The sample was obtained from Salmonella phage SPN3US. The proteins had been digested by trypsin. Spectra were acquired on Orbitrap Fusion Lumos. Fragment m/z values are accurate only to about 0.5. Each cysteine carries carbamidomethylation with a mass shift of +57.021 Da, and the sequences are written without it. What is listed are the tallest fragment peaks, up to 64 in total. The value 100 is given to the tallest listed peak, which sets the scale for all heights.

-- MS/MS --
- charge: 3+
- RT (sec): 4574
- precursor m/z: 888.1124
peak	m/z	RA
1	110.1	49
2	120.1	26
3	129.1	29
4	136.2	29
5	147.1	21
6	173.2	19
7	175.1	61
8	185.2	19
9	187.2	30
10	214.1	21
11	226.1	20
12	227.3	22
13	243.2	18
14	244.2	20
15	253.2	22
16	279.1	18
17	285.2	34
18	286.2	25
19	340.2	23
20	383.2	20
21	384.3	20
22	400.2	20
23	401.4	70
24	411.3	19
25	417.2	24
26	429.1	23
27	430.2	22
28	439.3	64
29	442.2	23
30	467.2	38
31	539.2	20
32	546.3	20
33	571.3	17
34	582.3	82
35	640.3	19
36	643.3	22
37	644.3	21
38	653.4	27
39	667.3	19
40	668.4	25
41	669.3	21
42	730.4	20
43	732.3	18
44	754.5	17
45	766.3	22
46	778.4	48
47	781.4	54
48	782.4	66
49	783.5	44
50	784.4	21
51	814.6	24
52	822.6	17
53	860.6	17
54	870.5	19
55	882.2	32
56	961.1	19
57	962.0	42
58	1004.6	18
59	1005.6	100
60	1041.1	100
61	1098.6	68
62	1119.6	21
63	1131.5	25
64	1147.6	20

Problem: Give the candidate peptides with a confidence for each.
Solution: (pyro)-QAFHDASFMLRPAHQQQVADILR (confidence 99%)

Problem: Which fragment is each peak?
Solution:
m/z 1005.6: y17^2
m/z 1041.1: y18^2
m/z 582.3: b5
m/z 401.4: y3
m/z 1098.6: y19^2
m/z 175.1: y1
m/z 110.1: imm. H
m/z 778.4: y20^3
m/z 962.0: y16^2
m/z 467.2: b4
m/z 882.2: parent-H2O^3
m/z 653.4: b6
m/z 120.1: imm. F
m/z 1131.5: b10
m/z 814.6: y7
m/z 766.3: y13^2

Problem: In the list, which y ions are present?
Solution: y1, y3, y7, y13, y16, y17, y18, y19 and y20.

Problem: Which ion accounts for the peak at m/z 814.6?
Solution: The peak at m/z 814.6 is the ion y7, which here means the last 7 residues (QVADILR), charge 1+.